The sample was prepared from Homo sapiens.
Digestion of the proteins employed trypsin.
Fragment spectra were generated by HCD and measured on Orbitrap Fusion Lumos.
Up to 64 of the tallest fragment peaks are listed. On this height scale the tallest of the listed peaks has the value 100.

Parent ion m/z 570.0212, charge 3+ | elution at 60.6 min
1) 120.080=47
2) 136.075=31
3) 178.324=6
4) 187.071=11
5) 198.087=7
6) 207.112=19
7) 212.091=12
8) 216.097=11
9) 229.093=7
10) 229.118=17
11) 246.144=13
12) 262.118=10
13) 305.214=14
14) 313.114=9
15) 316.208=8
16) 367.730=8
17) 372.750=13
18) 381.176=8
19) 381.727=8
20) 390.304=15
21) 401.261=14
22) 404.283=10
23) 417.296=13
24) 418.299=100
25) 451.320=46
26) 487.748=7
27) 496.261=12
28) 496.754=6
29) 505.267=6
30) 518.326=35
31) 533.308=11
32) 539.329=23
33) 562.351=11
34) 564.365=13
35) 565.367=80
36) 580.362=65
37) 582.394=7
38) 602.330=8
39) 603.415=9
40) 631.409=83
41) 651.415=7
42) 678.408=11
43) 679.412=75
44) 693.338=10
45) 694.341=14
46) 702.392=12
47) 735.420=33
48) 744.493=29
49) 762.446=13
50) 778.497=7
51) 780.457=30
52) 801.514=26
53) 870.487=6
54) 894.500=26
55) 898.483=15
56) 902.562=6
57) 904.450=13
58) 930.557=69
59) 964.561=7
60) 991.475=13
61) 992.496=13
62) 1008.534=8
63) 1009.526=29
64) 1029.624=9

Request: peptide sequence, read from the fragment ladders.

Since the precursor at m/z 570.0212 has charge 3+, its neutral mass is 1707.042 Da.

Start at 19.018 (water plus a proton) and follow the y series from the C-terminus:
y1 451.320: +432.302 = K(+304.21)
y2 580.362: +129.042 = E
y4 778.497: +198.135 = perhaps V + V
y(n) 964.561: +186.064 = a gap that could be W, or A + D, or E + G
Between the last y ion and the whole peptide (MH+): 743.49 = residues left unassigned

b ladder as read from the N-terminus, with a proton (1.007) as the base:
b1 404.283: +403.276 = V with the terminal +304.21
b2 518.326: +114.043 = N
b3 631.409: +113.083 = L/I
b4 744.493: +113.084 = L/I
b5 801.514: +57.021 = G
b6 930.557: +129.043 = E
b7 1029.624: +99.067 = V
From the last b ion to the whole peptide (MH+, less water): 660.41 = residues left unassigned

From b 1029.624, y 580.362 and the neutral mass: 99.07 = V

Peptide match (tmtpro)-VNILGEVVEK(tmtpro); calc. mass 1707.043 Da. The steps do not tell L from I, so the letters chosen there are not shown by the ladders.

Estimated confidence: near certain, 99%
Fragment annotation: 451.320 -> y1 | 580.362 -> y2 | 778.497 -> y4 | 964.561 -> y6 | 539.329 -> y7++ | 404.283 -> b1 | 518.326 -> b2 | 631.409 -> b3 | 744.493 -> b4 | 801.514 -> b5 | 930.557 -> b6 | 1029.624 -> b7 | 562.351 -> y2-H2O | 603.415 -> a3 | 902.562 -> a6 | 305.214 -> intact tag